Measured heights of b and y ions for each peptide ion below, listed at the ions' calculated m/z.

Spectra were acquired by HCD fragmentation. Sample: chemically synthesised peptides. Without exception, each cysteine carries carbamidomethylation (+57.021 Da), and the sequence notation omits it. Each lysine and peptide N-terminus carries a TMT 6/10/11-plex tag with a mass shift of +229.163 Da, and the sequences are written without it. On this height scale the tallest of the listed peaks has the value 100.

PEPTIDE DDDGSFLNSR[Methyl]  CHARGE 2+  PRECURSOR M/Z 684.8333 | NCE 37
> 189.135 (100%) "y1"
> 276.167 (57%) "y2"
> 345.197 (28%) "b1"
> 390.210 (5%) "y3"
> 455.225 (4%) "y8^2"
> 460.224 (38%) "b2"
> 575.251 (62%) "b3"
> 632.273 (10%) "b4"
> 719.305 (49%) "b5"
> 737.394 (4%) "y6"
> 794.416 (67%) "y7"
> 866.373 (59%) "b6"
> 909.442 (29%) "y8"
> 979.457 (25%) "b7"
> 1024.469 (17%) "y9"
> 1093.500 (16%) "b8"
> 1180.532 (4%) "b9"

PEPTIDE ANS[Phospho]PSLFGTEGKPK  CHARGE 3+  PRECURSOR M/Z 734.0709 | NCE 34
> 301.207 (11%) "b1"
> 376.276 (5%) "y1"
> 415.250 (8%) "b2"
> 415.797 (2%) "y3^2"
> 444.308 (25%) "y4^2"
> 473.328 (35%) "y2"
> 508.829 (4%) "y5^2"
> 559.353 (4%) "y6^2"
> 582.249 (3%) "b3"
> 587.863 (14%) "y7^2"
> 661.398 (17%) "y8^2"
> 717.940 (9%) "y9^2"
> 761.456 (3%) "y10^2"
> 809.982 (100%) "y11^2"
> 864.442 (8%) "b12^2"
> 879.417 (2%) "b6"
> 887.608 (6%) "y4"
> 1016.650 (1%) "y5"
> 1117.698 (2%) "y6"
> 1174.720 (3%) "y7"
> 1321.788 (1%) "y8"

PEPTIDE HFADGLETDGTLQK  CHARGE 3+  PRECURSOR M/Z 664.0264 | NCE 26
> 252.671 (4%) "y2^2"
> 257.652 (4%) "b2^2"
> 293.171 (4%) "b3^2"
> 309.213 (5%) "y3^2"
> 350.684 (12%) "b4^2"
> 367.229 (17%) "b1"
> 376.276 (66%) "y1"
> 379.195 (68%) "b5^2"
> 435.737 (18%) "b6^2"
> 500.258 (35%) "b7^2"
> 504.334 (100%) "y2"
> 514.298 (12%) "b2"
> 550.782 (11%) "b8^2"
> 585.335 (12%) "b3"
> 608.296 (17%) "b9^2"
> 617.418 (43%) "y3"
> 636.807 (11%) "b10^2"

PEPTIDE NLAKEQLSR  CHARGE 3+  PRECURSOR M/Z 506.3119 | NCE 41
> 175.119 (100%) "y1"
> 262.151 (10%) "y2"
> 344.213 (46%) "b1"
> 375.235 (11%) "y3"
> 443.300 (47%) "b4^2"
> 457.297 (31%) "b2"
> 495.301 (6%) "y6^2"
> 503.294 (22%) "y4"
> 507.821 (54%) "b5^2"
> 528.334 (22%) "b3"
> 530.819 (12%) "y7^2"
> 571.850 (55%) "b6^2"
> 587.361 (17%) "y8^2"
> 628.392 (15%) "b7^2"
> 632.336 (16%) "y5"
> 1060.631 (3%) "y7"

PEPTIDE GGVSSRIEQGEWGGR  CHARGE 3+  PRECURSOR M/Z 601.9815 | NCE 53
> 175.119 (99%) "y1"
> 232.140 (14%) "y2"
> 287.192 (29%) "b1"
> 289.162 (36%) "y3"
> 344.213 (100%) "b2"
> 387.227 (14%) "b6^2"
> 443.282 (84%) "b3"
> 475.241 (60%) "y4"
> 508.290 (9%) "b8^2"
> 530.314 (48%) "b4"
> 600.830 (5%) "b10^2"
> 604.284 (5%) "y5"
> 617.346 (22%) "b5"
> 661.305 (22%) "y6"
> 758.391 (5%) "b12^2"
> 789.364 (12%) "y7"
> 918.406 (11%) "y8"